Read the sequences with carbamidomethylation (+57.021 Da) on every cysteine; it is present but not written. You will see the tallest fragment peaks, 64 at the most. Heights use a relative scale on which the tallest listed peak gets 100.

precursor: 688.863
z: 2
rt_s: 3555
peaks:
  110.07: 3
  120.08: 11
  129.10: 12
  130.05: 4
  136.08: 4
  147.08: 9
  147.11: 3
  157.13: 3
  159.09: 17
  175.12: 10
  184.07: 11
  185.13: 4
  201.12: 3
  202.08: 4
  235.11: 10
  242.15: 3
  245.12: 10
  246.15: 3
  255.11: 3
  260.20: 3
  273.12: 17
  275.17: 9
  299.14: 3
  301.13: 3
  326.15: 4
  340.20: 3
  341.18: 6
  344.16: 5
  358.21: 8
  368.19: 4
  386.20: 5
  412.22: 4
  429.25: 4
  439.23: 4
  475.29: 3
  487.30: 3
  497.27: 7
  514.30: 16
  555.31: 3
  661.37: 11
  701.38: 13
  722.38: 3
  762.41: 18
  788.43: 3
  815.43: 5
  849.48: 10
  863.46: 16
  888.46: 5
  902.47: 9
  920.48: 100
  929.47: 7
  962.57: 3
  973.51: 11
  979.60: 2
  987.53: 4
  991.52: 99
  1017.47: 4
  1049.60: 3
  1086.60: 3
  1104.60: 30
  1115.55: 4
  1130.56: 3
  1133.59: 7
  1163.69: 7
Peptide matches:
1. GSGALAGTTFPLER [confident, 99%]
PTMs: none; Chemical formula: C60H97N17O20; Calculated mass: 1375.7096 Da; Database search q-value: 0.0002; Observed mass: 1375.711 Da; Peptide ends: one end was not made by the enzyme; Residues the ladder does not order: G1-G3, P11-E13
Interpreted peaks: 120.08 immonium F, 157.13 int AL-28, 175.12 y1, 184.07 b3-18, 185.13 int AL, 202.08 b3, 242.15 int GAL, 245.12 a4, 255.11 b4-18, 273.12 b4, 358.21 a5, 368.19 b5-18, 386.20 b5, 439.23 b6-18, 497.27 y4-17, 514.30 y4, 661.37 y5, 762.41 y6, 863.46 y7, 902.47 y8-18, 920.48 y8, 973.51 y9-18, 991.52 y9, 1086.60 y10-18, 1104.60 y10

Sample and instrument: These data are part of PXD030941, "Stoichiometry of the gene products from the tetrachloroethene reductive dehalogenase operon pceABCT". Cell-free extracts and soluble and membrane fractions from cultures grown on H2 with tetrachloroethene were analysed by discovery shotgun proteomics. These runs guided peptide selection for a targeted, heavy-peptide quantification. Digestion was done with trypsin. Acquisition instrument: Orbitrap Exploris 480.